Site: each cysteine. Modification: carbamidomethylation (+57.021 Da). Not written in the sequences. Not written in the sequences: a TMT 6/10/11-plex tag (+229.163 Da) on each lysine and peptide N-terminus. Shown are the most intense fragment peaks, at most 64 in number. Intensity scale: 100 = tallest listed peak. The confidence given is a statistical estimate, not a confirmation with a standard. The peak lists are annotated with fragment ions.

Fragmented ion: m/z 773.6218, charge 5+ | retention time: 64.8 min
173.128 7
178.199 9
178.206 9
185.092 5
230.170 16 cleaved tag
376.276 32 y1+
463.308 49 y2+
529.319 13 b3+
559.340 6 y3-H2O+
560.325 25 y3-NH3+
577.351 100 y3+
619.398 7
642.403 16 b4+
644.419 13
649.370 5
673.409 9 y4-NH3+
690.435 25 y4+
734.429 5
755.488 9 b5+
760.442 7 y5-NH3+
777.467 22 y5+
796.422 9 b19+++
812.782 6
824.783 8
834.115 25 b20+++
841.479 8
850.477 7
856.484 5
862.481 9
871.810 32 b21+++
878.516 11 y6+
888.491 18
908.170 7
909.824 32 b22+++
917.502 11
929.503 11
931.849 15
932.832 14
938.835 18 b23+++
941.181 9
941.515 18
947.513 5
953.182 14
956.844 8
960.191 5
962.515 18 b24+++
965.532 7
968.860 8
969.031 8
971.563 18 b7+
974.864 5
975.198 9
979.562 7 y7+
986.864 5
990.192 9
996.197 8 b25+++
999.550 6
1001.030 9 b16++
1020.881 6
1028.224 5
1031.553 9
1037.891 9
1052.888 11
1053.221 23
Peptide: GLEILTDM(ox)SRPVQLSDRETLLNSATTSLNSK
Confidence in the match: secure, 99%
PTMs: oxidation on M8
Theoretical neutral mass: 3863.0716 Da
Mass error: +0.3 ppm
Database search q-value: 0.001
Source protein: T-complex protein 1 subunit delta (Cct4, P80315)
Location: 144-174
Organism: Mus musculus
Order taken from the database: G1-E3, T6-D7, M8-D16, R17-T19

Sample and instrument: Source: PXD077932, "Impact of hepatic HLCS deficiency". Species: Mus musculus. Sample details: run type: fraction series; material: liver; genotype: Hlcs floxed; time: 24 h fasted; tmt mix: eGFP-injected control and iCre-injected Hlcs liver knockout; fraction: 9. Proteins were digested with trypsin. Fragmentation by HCD; spectra measured on Orbitrap Fusion Lumos.